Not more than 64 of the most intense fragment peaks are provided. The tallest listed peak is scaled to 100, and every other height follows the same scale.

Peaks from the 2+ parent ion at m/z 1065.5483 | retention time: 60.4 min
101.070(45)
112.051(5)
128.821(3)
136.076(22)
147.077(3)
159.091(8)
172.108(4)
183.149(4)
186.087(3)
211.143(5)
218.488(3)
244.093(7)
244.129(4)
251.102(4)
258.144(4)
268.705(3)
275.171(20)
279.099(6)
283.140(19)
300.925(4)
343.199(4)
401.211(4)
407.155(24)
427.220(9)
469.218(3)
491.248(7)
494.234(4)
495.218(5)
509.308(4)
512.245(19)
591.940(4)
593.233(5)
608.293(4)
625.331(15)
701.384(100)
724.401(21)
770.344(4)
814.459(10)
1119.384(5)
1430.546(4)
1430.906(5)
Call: YDQWPGQTQIVIPLTDQK
Chance of being right: 90%
Chemical formula: C97H148N24O30
Calculated monoisotopic mass: 2129.0793 Da
Precursor mass error: +1.3 ppm
Source protein: Antigen p83/100 (TPE_2735, S5ZR96)
Protein positions: 173-190
Measured neutral mass: 2129.082 Da
Residues whose order the peaks leave open: Y1-D2, P5-V11, P13-L14, T15-D16, Q17-K18
Peak identities: imm. Q at 101.070 | imm. Y at 136.076 | imm. W at 159.091 | internal IP-CO at 183.149 | internal GQ at 186.087 | internal IP at 211.143 | internal DQ at 244.093 | a2 at 251.102 | y2-NH3 at 258.144 | y2 at 275.171 | b2 at 279.099 | internal PGQ at 283.140 | internal TQI at 343.199 | b3 at 407.155 | internal PLTD at 427.220 | internal QWPG at 469.218 | y4 at 491.248 | internal PGQTQ at 512.245 | b4 at 593.233 | internal PGQTQI at 625.331 | y6 at 701.384 | y7 at 814.459

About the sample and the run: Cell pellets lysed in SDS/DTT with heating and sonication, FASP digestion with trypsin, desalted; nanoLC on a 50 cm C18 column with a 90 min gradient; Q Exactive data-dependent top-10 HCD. Sample conditions: organism: Treponema pedis; material: cell pellet. The protease used was trypsin. The data come from Q Exactive.